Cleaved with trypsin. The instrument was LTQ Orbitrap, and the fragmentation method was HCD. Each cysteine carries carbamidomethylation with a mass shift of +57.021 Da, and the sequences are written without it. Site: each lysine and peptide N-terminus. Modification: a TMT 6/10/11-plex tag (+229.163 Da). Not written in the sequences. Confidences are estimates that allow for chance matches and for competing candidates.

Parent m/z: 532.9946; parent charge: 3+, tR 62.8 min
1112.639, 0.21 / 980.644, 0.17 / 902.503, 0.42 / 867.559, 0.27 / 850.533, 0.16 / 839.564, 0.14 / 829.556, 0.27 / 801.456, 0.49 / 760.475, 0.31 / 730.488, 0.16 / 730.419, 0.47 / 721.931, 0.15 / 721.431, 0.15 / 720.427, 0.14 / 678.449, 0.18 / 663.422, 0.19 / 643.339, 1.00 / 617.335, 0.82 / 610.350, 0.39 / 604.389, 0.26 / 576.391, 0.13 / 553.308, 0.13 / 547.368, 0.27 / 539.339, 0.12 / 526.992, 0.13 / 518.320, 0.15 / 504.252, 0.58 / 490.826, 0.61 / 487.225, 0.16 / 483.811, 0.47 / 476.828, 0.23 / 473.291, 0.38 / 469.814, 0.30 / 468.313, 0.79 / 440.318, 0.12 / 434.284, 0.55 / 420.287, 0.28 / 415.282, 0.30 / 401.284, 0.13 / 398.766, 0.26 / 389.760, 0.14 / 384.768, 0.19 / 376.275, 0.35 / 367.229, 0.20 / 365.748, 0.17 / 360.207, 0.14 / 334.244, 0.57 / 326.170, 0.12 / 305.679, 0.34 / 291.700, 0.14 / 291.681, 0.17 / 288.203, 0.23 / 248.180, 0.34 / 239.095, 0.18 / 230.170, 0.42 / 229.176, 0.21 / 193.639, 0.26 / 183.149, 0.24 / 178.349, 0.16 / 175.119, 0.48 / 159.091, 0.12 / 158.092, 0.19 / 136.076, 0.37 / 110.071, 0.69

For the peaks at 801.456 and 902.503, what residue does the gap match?
The spacing comes out at 101.047. That corresponds to threonine (T), residue mass 101.048.

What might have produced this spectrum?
{"RVPLTALLNQSR": "99%"}

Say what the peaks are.
158.092 y1-NH3, 175.119 y1, 193.639 b1++, 230.170 cleaved tag, 291.700 b3++, 389.760 b5-H2O++, 398.766 b5++, 434.284 b6++, 468.313 b2-NH3, 487.225 y4-NH3, 490.826 b7++, 504.252 y4, 526.992 precursor-H2O+++, 547.368 b8++, 604.389 b9++, 617.335 y5, 678.449 b4-NH3, 730.419 y6, 801.456 y7, 839.564 a6, 850.533 b6-NH3, 867.559 b6, 902.503 y8, 980.644 b7, 1112.639 y10

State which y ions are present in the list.
y1, y4, y5, y6, y7, y8 and y10.

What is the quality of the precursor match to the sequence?
That is an error of -3.4 ppm, since the calculated m/z is 532.9964.